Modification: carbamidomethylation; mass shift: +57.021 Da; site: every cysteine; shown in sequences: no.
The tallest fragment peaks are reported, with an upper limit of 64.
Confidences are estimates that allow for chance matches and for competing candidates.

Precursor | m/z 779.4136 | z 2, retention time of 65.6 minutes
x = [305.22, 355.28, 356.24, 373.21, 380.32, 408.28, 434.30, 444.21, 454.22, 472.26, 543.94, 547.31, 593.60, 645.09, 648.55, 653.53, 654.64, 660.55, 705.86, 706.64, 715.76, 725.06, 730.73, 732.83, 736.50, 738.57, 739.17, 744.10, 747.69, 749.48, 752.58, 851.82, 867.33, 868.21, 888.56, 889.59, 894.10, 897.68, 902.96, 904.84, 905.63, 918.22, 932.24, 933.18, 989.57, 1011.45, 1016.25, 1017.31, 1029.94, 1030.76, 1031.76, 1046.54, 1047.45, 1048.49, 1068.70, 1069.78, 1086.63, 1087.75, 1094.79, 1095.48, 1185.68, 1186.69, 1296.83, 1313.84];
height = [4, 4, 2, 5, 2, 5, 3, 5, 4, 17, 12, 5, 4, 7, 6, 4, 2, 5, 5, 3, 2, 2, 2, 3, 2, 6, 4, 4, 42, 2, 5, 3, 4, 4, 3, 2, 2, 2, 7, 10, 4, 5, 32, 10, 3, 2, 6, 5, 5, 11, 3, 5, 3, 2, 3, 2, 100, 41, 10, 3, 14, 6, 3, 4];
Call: M(ox)PQVPTDLLLETGK (0.99)
Modified residues: oxidation on M1; Monoisotopic mass: 1556.8120 Da; Mass error: +0.4 ppm; Backbone bonds with an ion: 9 of 13; Protein match: Albumin (ALB, P19121); Residues: 443-456; Species: Gallus gallus; Measured neutral mass: 1556.813 Da
Peak identities: 305.22 is y3, 355.28 is b3-18, 373.21 is b3, 434.30 is y4, 444.21 is a4, 454.22 is b4-18, 472.26 is b4, 543.94 is y10^2, 547.31 is y5, 660.55 is y6, 888.56 is y8, 989.57 is y9, 1011.45 is b9, 1068.70 is y10-18, 1069.78 is y10-18+i, 1086.63 is y10, 1087.75 is y10+i, 1185.68 is y11, 1186.69 is y11+i, 1296.83 is y12-17, 1313.84 is y12

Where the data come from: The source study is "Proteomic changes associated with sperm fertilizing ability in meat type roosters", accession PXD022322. Organism: Gallus gallus. Sample details: material: spermatozoa. The protease used was trypsin. The instrument in this experiment was LTQ Orbitrap Velos. MS2 resolution: low (0.5 m/z tolerance).